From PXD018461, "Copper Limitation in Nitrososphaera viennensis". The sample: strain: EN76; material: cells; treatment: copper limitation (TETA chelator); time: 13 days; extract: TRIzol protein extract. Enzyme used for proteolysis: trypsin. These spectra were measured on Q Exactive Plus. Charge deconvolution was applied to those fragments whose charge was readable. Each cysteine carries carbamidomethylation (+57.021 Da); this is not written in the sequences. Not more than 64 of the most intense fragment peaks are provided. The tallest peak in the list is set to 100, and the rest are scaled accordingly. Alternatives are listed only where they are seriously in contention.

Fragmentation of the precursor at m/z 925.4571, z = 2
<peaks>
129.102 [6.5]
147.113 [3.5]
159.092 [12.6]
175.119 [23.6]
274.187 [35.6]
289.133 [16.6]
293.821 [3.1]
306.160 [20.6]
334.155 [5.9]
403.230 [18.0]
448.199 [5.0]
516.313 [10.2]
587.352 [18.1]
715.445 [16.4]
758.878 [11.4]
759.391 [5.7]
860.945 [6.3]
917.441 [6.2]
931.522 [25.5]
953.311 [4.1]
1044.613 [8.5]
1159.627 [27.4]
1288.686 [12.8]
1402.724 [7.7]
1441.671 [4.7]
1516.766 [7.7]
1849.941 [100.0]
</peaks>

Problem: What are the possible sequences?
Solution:
1. WFNNEDLTDKAIEVR | high, 99%

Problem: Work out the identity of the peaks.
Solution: 175.119: y1 +R, 274.187: y2 +V, 403.230: y3 +E, 516.313: y4 +I, 587.352: y5 +A, 715.445: y6 +K, 931.522: y8 +TD, 1044.613: y9 +L, 1159.627: y10 +D, 1288.686: y11 +E, 1402.724: y12 +N, 1516.766: y13 +N, 758.878: y13²⁺, 334.155: b2 +WF, 448.199: b3 +N, 306.160: a2, 159.092: immonium W

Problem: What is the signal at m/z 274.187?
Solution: That peak, m/z 274.187, is y2: the last 2 residues (VR), charge 1+.

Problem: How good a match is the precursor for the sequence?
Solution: The calculated value is m/z 925.4576, and the resulting error is -0.5 ppm.

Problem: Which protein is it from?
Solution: Putative PilT protein domain-containing protein (NVIE_021290, A0A060HSE5), residues 17 to 31.

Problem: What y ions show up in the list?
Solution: y1, y2, y3, y4, y5, y6, y8, y9, y10, y11, y12 and y13.